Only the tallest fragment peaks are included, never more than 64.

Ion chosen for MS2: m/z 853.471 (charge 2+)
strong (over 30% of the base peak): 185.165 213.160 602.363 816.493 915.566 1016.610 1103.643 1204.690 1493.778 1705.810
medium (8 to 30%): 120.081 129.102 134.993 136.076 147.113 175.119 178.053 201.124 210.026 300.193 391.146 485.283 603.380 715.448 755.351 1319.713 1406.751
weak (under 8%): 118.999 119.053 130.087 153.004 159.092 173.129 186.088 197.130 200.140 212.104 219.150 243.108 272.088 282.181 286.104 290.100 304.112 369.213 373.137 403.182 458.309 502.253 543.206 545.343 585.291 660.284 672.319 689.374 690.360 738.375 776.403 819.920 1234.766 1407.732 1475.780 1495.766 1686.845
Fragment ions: 173.129 (LS-CO internal); 175.119 (y1); 185.165 (a2); 201.124 (LS internal); 213.160 (b2); 272.088 (SSD-H2O internal); 282.181 (b3-H2O); 286.104 (SDT-H2O internal); 290.100 (SSD internal); 300.193 (b3); 304.112 (SDT internal); 369.213 (b4-H2O); 391.146 (SSDT internal); 403.182 (LSSD internal); 458.309 (y4); 502.253 (b5); 545.343 (y5); 585.291 (b6-H2O); 602.363 (y6); 672.319 (b7-H2O); 715.448 (y7); 816.493 (y8); 915.566 (y9); 1016.610 (y10); 1103.643 (y11); 1204.690 (y12); 1319.713 (y13); 1406.751 (y14); 1475.780 (y15-H2O); 1493.778 (y15)
Candidate: VLSSDTSTVTIGSGLIR
Assignment confidence: high
Molecular formula: C72H128N20O27
Theoretical neutral mass: 1704.9258 Da
Explained intensity: 69%
Bond coverage: 13 of 16
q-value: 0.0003
Protein: Nucleolar pre-ribosomal-associated protein 1 (URB1, P34241)
Observed mass: 1704.927 Da
Order not fixed by the main ion series: V1-L2, G14-I16

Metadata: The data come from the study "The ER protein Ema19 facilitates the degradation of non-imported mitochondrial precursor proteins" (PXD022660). The study's record names Chlamydomonas reinhardtii and Saccharomyces cerevisiae. Protein cleavage by trypsin. Note that the instrument was Q Exactive HF. These are deconvoluted peaks, so an ion of higher charge, the precursor included, can appear at its 1+ m/z.